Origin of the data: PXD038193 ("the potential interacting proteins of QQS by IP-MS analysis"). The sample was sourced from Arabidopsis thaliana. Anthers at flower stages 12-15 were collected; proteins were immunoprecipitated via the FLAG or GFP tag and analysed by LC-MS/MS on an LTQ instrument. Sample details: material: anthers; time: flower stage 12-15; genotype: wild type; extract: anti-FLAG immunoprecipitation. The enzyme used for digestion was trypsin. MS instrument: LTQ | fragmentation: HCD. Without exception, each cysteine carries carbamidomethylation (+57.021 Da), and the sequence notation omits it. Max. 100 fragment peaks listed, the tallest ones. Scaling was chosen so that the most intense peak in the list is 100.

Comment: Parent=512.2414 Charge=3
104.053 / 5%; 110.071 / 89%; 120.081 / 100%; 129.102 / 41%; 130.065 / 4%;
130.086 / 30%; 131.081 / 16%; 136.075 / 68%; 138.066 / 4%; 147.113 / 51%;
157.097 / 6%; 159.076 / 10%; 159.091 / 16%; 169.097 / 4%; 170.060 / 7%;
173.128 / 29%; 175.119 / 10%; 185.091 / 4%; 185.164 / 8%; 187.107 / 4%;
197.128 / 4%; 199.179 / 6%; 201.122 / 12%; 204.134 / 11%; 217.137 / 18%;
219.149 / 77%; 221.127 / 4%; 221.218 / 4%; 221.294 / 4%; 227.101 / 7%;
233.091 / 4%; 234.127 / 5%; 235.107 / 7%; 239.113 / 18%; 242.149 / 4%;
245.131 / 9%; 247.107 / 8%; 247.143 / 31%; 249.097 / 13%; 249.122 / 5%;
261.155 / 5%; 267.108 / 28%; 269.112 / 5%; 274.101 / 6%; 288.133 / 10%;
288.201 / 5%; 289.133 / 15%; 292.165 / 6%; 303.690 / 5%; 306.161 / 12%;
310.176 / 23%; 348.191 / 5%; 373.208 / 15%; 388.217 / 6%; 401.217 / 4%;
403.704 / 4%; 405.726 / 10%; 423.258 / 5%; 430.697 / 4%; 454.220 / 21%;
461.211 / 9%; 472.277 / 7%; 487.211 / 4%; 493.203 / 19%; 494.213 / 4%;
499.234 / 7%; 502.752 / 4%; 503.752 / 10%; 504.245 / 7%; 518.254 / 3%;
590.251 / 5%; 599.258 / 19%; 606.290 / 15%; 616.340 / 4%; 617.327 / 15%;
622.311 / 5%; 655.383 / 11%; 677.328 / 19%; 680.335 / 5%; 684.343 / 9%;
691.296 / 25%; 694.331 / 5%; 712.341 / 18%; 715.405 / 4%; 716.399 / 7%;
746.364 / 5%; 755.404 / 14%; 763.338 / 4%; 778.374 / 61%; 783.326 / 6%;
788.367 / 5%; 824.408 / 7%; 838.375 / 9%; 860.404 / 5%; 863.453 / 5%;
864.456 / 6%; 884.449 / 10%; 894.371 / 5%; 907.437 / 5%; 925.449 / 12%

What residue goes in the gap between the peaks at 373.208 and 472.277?
The gap comes to 99.069. The residue that fits is valine (V), residue mass 99.068.

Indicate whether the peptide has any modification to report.
No, nothing to report.

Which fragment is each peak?
y1 +K 147.113, y3 +PE 373.208, y3++ 187.107, y4 +V 472.277, y8 860.404, y8++ 430.697, y9++ +H 499.234, y11++ +FV 622.311, b6 746.364, y1-H2O 129.102, y1-NH3 130.086, H immonium 110.071, F immonium 120.081, Y immonium 136.075

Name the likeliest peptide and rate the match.
QYFVHADDSVPEK
Certainty: highly likely

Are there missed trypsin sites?
Missed sites: 0.